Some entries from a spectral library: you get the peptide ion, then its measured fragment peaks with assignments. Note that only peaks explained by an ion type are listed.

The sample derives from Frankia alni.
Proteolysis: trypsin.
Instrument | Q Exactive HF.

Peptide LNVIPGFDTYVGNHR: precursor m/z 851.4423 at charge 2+
120.081   41 imm F / 136.075   26 imm Y / 155.081   29 internal PG
175.119   57 y1 / 186.124   15 internal NV-CO / 211.107   15 b2-NH3
211.143   13 internal IP / 214.118   32 internal NV / 228.134   679 b2
299.206   40 a3 / 327.202   647 b3 / 412.291   34 a4
417.176   45 internal PGFD / 440.288   26 b4 / 483.242   51 y4
582.311   37 y5 / 583.272   12 y10++ / 622.791   35 y11-H2O++
631.798   259 y11++ / 681.292   15 internal PGFDTY / 688.339   38 y12++
745.373   32 y6 / 829.387   13 y7-NH3 / 846.421   134 y7
961.455   68 y8 / 1108.505   15 y9 / 1165.536   60 y10
1244.574   28 y11-H2O / 1245.563   73 y11-NH3 / 1262.591   1000 y11
Reliability: very high

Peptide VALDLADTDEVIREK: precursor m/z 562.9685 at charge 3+
129.102   261 y1-H2O / 130.086   79 y1-NH3 / 143.118   1000 a2
147.113   195 y1 / 157.133   340 internal AL-CO / 171.113   879 b2
185.129   171 internal AL / 201.123   396 internal LD-CO / 217.082   44 internal DT
229.118   468 internal LD / 258.144   44 y2-H2O / 300.155   497 internal ALD
342.203   184 internal LDL / 399.224   75 b4 / 413.242   83 internal ALDL
432.257   215 y3 / 495.268   168 y8++ / 545.342   199 y4
552.779   175 y9++ / 579.292   39 y10-H2O++ / 588.299   426 y10++
644.407   126 y5 / 644.840   529 y11++ / 702.355   529 y12++
758.897   485 y13++ / 773.448   272 y6 / 794.414   295 y14++
888.479   271 y7 / 989.527   397 y8 / 1086.547   96 y9-H2O
1104.550   591 y9 / 1157.576   43 y10-H2O / 1175.592   413 y10
1288.674   39 y11
Reliability: very high

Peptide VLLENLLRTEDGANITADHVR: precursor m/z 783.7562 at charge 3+
175.119   174 y1 / 185.165   780 a2 / 199.181   76 internal LL-CO
213.160   728 b2 / 215.139   59 internal IT / 227.175   55 internal LL
243.134   82 internal LE / 326.243   116 b3 / 349.682   105 y6++
357.177   57 internal LEN / 411.247   485 y3 / 526.273   130 y4
597.309   269 y5 / 677.371   67 b12++ / 698.358   953 y6
777.889   131 y14++ / 811.443   239 y7 / 834.429   184 y15++
890.969   153 y16++ / 925.484   232 y8 / 939.473   75 y17-NH3++
947.991   395 y17++ / 951.599   52 b8 / 1003.502   100 y18-H2O++
1004.007   183 y18-NH3++ / 1012.514   527 y18++ / 1053.539   259 y10
1060.058   106 y19-H2O++ / 1060.539   260 y19-NH3++ / 1069.054   1000 y19++
1125.598   110 y20++ / 1168.572   78 y11 / 1424.778   112 b13
1538.809   121 b14
Reliability: very high